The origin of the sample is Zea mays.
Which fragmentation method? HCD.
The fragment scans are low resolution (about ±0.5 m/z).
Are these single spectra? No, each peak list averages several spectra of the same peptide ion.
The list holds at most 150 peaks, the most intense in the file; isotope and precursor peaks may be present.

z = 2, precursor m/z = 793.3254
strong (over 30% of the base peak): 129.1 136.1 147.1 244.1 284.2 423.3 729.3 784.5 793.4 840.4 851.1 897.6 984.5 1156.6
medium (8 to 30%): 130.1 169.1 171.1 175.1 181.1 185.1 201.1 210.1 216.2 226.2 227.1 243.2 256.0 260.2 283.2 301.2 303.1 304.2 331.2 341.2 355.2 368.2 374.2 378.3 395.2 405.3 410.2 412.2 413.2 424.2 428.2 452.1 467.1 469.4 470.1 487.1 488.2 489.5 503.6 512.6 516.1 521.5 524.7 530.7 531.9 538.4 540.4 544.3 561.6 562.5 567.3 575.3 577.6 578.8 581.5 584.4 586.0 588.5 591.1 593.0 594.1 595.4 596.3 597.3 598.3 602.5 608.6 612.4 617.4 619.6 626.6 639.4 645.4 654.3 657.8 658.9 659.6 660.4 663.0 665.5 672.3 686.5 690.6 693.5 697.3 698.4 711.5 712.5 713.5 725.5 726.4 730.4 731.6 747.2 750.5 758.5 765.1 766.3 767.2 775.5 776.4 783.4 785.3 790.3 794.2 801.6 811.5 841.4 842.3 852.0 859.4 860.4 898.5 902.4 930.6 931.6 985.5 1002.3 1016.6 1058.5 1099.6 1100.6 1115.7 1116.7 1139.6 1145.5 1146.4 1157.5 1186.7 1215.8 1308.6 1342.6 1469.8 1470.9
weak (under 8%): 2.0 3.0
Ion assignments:
- y1 +K, 147.1
- y2 +L, 260.2
- y3 +Y, 423.3
- y4 +D, 538.4
- y5 +G, 595.4
- y6 +M, 726.4
- y7 +G, 783.4
- y8 +G, 840.4
- y9 +G, 897.6
- y10 +S, 984.5
- y11 +D, 1099.6
- y12 +G, 1156.6
- y14 +GE, 1342.6
- b2 +QD, 244.1
- b3 +G, 301.2
- b5 +EG, 487.1
- y1-H2O, 129.1
- y3-H2O, 405.3
- b2-H2O, 226.2
- b2-NH3, 227.1
- b3-H2O, 283.2
- b3-NH3, 284.2
- b4-H2O, 412.2
- b7-NH3, 672.3
- b13-H2O, 1145.5
- b14-H2O, 1308.6
- a2, 216.2
- y15²⁺ or b8-NH3, 729.3
- precursor-H2O²⁺, 784.5
- imm. Y, 136.1
- y3 isotope, 424.2
- y5 isotope, 596.3
- y8 isotope, 841.4
- y9 isotope, 898.5
- y10 isotope, 985.5
- y11 isotope, 1100.6
- y12 isotope, 1157.5
Ranking:
- QDGEGDSGGGMGDYLK (high, 99%)
Molecular formula: C63H96N18O28S; Intensity explained: 39%; Backbone bonds with an ion: 14 of 15; Residues whose order the peaks leave open: Q1-D2